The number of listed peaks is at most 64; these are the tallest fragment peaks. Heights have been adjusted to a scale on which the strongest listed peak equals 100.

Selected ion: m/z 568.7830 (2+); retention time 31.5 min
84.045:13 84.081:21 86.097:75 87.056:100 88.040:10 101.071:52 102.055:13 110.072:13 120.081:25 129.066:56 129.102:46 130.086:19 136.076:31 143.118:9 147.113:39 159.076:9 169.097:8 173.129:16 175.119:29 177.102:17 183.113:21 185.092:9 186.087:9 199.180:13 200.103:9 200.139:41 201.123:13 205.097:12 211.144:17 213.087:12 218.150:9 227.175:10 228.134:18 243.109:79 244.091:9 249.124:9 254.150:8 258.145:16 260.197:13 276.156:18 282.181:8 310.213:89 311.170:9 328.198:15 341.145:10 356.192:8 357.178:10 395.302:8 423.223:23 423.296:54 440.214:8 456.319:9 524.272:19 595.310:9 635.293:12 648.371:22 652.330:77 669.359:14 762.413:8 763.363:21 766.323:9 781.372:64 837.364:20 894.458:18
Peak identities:
147.113: y1
276.156: y2
423.223: y3
524.272: y4
595.310: y5
652.330: y6
781.372: y7
894.458: y8
129.066: b2
243.109: b3
356.192: b4
129.102: y1-H2O
130.086: y1-NH3
258.145: y2-H2O
763.363: y7-H2O
101.071: a2
328.198: a4
186.087: internal AN
200.139: internal NL-CO
228.134: internal NL
249.124: internal TF
357.178: internal NLE
84.045: immonium E-H2O
84.081: immonium K-NH3
86.097: immonium L/I
87.056: immonium N
102.055: immonium E
120.081: immonium F
Candidates:
1. GANLEGATFEK, probability 99%
Taxon: Myxococcus xanthus

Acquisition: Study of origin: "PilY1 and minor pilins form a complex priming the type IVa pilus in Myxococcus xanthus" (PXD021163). Source species: Myxococcus xanthus DK 1622. Proteins were subjected to digestion with trypsin. The instrument was Q Exactive.